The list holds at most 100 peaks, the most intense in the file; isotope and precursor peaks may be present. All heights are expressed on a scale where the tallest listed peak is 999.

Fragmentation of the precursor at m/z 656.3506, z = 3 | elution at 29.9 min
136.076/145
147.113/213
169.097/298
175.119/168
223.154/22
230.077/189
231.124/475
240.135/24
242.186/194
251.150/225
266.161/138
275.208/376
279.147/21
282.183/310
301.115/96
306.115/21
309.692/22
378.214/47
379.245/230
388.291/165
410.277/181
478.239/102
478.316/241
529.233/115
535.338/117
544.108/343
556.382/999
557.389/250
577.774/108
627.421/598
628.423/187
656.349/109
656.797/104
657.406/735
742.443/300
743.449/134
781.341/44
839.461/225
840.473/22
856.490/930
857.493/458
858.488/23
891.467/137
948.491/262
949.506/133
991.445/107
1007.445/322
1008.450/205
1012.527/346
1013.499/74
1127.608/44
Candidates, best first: {"KHIVGM(ox)TGDGVNDAPALKK": 0.99}
Modifications: oxidation on M6 | Molecular formula: C84H143N25O27S | Monoisotopic mass: 1966.0306 Da | Precursor mass error: -0.3 ppm | Share of listed intensity explained: 69%
Interpreted peaks: y_1 = 147.11, int. AP = 169.10, int. HI-CO = 223.15, int. ND = 230.08, int. APA = 240.14, int. LK = 242.19, int. HI = 251.15, b_2 = 266.16, y_2 = 275.21, int. PAL = 282.18, int. NDA = 301.12, int. GM(ox)T = 306.12, b_3 = 379.25, y_3 = 388.29, int. PALK = 410.28, b_9²⁺ = 478.24, b_4 = 478.32, b_5 = 535.34, y_5 = 556.38, y_5 isotope = 557.39, y_6 = 627.42, y_6 isotope = 628.42, p³⁺ = 656.35, y_7 = 742.44, y_7 isotope = 743.45, y_8-NH3 = 839.46, y_8 = 856.49, y_8 isotope = 857.49, b_9-CH4SO = 891.47, b_10-CH4SO = 948.49, y_11 = 1127.61

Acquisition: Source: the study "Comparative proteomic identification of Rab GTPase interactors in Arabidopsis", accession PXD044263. The biological material was derived from Arabidopsis thaliana. The sample: strain: Col-0; material: roots; treatment: naphthyl acetic acid; dose: 5 µM; time: 3 days after treatment (17 days growth); medium: 0.3x Murashige and Skoog, 1% sucrose, liquid; extract: anti-GFP co-immunoprecipitation of crosslinked microsomes. The proteins had been digested by trypsin. The data come from Q Exactive.